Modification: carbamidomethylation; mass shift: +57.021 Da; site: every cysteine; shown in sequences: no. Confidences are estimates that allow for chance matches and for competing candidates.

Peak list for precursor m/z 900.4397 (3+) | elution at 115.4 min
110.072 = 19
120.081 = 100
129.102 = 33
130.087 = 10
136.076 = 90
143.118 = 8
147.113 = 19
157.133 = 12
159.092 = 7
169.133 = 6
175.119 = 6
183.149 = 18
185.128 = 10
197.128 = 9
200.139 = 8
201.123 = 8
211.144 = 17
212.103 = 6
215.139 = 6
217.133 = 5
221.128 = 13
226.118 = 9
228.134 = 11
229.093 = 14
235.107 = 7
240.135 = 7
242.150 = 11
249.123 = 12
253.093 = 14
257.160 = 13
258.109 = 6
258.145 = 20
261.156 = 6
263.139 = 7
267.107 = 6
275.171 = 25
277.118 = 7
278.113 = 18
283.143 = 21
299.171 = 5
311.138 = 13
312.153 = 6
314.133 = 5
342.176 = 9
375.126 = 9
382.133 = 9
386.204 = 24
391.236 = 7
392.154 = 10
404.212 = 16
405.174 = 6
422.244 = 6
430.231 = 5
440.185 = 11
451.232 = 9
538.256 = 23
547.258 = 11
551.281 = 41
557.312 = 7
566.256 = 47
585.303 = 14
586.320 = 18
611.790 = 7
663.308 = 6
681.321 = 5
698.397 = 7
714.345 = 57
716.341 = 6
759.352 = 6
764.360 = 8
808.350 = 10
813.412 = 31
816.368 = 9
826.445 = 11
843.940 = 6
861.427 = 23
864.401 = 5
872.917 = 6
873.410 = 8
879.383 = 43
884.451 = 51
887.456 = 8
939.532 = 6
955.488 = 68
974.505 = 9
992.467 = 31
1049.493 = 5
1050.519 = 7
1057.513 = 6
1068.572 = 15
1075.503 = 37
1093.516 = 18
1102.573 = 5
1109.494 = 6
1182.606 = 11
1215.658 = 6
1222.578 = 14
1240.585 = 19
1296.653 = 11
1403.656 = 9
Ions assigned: 147.113 [y1], 275.171 [y2], 404.212 [y3], 551.281 [y4], 714.345 [y5], 813.412 [y6], 884.451 [y7], 955.488 [y8], 1068.572 [y9], 1182.606 [y10], 1296.653 [y11], 185.128 [b2], 451.232 [b4], 226.118 [b4 2+], 566.256 [b5], 663.308 [b6], 764.360 [b7], 879.383 [b8], 992.467 [b9], 1093.516 [b10], 547.258 [b10 2+], 1240.585 [b11], 1403.656 [b12], 759.352 [b13 2+], 816.368 [b14 2+], 872.917 [b15 2+], 129.102 [y1-H2O], 130.087 [y1-NH3], 257.160 [y2-H2O], 258.145 [y2-NH3], 386.204 [y3-H2O], 1075.503 [b10-H2O], 538.256 [b10-H2O 2+], 1222.578 [b11-H2O], 611.790 [b11-H2O 2+], 864.401 [b15-NH3 2+], 157.133 [a2], 197.128 [int(IT-H2O)], 200.139 [int(NL-CO)], 215.139 [int(IT)], 221.128 [int(TF-CO)], 228.134 [int(NL)], 229.093 [int(NN)], 242.150 [int(AAV)], 249.123 [int(TF)], 253.093 [int(HD)], 258.109 [int(EQ)], 263.139 [int(VY)], 267.107 [int(EH)], 277.118 [int(FE)], 278.113 [int(YN)], 283.143 [int(FY-CO)], 299.171 [int(NLA)], 311.138 [int(FY)], 314.133 [int(DPT)], 342.176 [int(NNL)], 382.133 [int(EHD)], 392.154 [int(YNN)], 405.174 [int(FEQ)], 440.185 [int(YFE)], 110.072 [immonium H], 120.081 [immonium F], 136.076 [immonium Y]
Top candidate: AIEHDPTDITFYNNLAAVYFEQK
Conf.: 99%
Mods: none
Theoretical neutral mass: 2698.2915 Da
Precursor mass error: +2.1 ppm
Bond coverage: 20 of 22
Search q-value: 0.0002
Protein: Mothers against decapentaplegic homolog (GEV33_003281, A0A8J6HRH8)
Position in protein: 253-275
Residues whose order the peaks leave open: A1-I2, E3-H4

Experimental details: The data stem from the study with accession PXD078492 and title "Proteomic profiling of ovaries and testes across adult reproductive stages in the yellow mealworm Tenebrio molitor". The sample was taken from Tenebrio molitor. Conditions of this sample: material: ovary; time: 1 days post-eclosion. The peptides come from proteins digested with trypsin. MS2 spectra: HCD, acquired on Q Exactive HF.